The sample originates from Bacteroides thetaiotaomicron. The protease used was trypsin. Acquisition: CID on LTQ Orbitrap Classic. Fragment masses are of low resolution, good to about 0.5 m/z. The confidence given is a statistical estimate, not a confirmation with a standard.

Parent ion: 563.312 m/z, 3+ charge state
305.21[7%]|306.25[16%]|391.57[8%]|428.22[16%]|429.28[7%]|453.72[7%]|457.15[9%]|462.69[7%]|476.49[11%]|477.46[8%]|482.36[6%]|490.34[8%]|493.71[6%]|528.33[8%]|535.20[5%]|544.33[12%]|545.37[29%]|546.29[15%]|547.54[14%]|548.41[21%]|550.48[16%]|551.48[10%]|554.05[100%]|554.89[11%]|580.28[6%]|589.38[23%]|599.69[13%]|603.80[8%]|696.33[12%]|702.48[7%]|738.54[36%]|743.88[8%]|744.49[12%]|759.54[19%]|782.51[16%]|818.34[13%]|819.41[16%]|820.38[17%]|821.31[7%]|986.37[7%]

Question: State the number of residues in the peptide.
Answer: Number of residues: 16.

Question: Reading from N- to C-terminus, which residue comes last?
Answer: K (lysine).

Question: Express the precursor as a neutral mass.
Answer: 1686.914 Da, i.e. (m/z − 1.00728) × 3.

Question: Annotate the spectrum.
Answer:
mz,ion
453.72,y8^2
482.36,b5
490.34,y4
493.71,b10^2
550.48,b11^2
589.38,y5
603.80,y11^2
702.48,y6
738.54,y14^2
759.54,y7
782.51,b8

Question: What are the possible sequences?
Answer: VIVGLDGQFGLVDVEK
Reliability: 99%

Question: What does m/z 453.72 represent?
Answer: The peak at m/z 453.72 belongs to y8^2, i.e. the last 8 residues (FGLVDVEK), charge 2+.

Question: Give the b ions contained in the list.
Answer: b5, b8, b10 and b11.

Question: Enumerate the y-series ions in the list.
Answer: y4, y5, y6, y7, y8, y11 and y14.